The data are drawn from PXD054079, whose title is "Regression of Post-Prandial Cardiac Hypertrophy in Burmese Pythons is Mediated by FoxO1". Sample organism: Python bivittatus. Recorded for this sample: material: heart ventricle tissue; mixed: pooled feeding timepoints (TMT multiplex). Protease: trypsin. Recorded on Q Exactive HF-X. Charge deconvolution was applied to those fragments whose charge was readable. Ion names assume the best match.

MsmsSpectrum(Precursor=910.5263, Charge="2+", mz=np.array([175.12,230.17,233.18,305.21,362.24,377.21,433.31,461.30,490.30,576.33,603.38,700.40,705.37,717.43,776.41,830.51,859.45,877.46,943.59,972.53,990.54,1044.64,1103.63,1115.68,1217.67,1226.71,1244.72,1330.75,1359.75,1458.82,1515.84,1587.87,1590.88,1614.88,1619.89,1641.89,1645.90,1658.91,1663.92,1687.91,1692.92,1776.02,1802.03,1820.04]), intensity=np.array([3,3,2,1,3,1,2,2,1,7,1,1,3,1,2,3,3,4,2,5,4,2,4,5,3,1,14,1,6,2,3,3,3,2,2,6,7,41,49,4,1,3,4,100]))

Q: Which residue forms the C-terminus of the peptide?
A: Arginine (R).

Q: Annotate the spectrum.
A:
175.12 → y1
305.21 → cleaved tag
362.24 → b1
377.21 → y3
433.31 → a2
461.30 → b2
490.30 → y4
576.33 → b3
603.38 → y5
700.40 → y6-NH3
705.37 → b4
717.43 → y6
776.41 → b5
830.51 → y7
859.45 → b6-H2O
877.46 → b6
943.59 → y8
972.53 → b7-H2O
990.54 → b7
1044.64 → y9
1103.63 → b8
1115.68 → y10
1217.67 → b9
1226.71 → y11-H2O
1244.72 → y11
1330.75 → b10
1359.75 → y12
1458.82 → y13
1820.04 → precursor

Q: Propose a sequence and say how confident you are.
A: [TMTpro]-GVDEATIINILTTR (prob. 0.99)

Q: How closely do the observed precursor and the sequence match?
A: The m/z calculates to 910.5261, so the error is +0.3 ppm.

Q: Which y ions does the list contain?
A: y1, y3, y4, y5, y6, y7, y8, y9, y10, y11, y12 and y13.

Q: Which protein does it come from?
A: Annexin (ANXA1, A0A9F2Q3T3), residues 54 to 67.